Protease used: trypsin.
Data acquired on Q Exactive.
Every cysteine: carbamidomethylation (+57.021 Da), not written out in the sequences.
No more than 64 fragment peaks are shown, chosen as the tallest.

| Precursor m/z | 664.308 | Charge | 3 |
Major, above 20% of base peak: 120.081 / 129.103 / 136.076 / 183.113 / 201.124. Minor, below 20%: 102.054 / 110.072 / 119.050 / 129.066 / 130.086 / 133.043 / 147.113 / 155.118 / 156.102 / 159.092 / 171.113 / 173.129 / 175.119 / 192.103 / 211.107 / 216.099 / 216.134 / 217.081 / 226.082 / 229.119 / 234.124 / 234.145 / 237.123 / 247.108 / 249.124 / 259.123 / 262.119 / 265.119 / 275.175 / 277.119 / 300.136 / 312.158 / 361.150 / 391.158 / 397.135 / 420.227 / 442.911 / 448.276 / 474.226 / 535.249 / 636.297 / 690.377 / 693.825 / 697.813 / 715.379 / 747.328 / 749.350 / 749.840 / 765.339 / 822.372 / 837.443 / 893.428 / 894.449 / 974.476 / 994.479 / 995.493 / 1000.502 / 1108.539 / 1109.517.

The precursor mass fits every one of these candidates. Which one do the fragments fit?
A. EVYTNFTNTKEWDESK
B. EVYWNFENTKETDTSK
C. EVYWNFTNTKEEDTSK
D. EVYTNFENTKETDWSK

Choose D, EVYTNFENTKETDWSK. Matched fragment ions of the b and y series: 4 for A, 3 for B, 3 for C and 11 for D.

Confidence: confident, 99%
Explained peaks:
- y1, 147.113
- y2, 234.145
- y3, 420.227
- y4, 535.249
- y5, 636.297
- y6, 765.339
- y7, 893.428
- y8, 994.479
- y9, 1108.539
- y12²⁺, 749.840
- b2, 229.119
- y1-H2O, 129.103
- y1-NH3, 130.086
- y2-H2O, 216.134
- y4-H2O²⁺, 259.123
- y6-H2O, 747.328
- b2-H2O, 211.107
- a1, 102.054
- a2, 201.124
- int. TN, 216.099
- int. TD, 217.081
- int. NF-CO, 234.124
- int. YT-CO, 237.123
- int. YT-H2O, 247.108
- int. FE-CO, 249.124
- int. NF, 262.119
- int. YT, 265.119
- int. FE, 277.119
- int. NFE, 391.158
- Imm-F, 120.081
- Imm-Y, 136.076
- Imm-W, 159.092